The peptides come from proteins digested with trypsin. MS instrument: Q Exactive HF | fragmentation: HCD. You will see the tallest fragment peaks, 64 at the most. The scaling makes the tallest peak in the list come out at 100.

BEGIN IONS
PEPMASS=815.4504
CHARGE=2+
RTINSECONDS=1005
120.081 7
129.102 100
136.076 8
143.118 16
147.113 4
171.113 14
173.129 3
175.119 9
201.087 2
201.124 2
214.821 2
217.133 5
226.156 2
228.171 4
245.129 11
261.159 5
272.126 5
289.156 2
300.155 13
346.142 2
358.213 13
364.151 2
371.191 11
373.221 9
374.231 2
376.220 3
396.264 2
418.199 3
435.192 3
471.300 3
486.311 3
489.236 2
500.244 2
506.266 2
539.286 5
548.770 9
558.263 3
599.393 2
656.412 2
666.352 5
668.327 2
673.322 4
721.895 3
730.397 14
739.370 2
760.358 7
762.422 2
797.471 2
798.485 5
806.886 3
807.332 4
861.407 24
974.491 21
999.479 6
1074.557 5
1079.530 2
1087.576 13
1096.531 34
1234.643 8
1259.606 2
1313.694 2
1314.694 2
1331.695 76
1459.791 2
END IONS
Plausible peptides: {"AVKPFLITSGNEPTR": 0.99}
Modified residues: none
Chemical formula: C73H120N20O22
Calculated monoisotopic mass: 1628.8886 Da
Bond coverage: 10 of 14
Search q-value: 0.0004
Residues whose order the peaks leave open: A1-V2, G10-E12, P13-T14
Peaks accounted for:
120.08  imm F
143.12  a2
171.11  b2
175.12  y1
217.13  internal PF-CO
226.16  internal KP
228.17  internal VK
245.13  internal PF
261.16  internal FL
358.21  internal PFL
373.22  y3
396.26  b4
471.30  internal PFLI
486.31  internal KPFL
656.41  b6
666.35  y12²⁺
673.32  y6
730.40  y13²⁺
760.36  y7
861.41  y8
974.49  y9
1087.58  y10
1234.64  y11
1313.69  y12-H2O
1314.69  y12-H2O iso1
1331.70  y12
1459.79  y13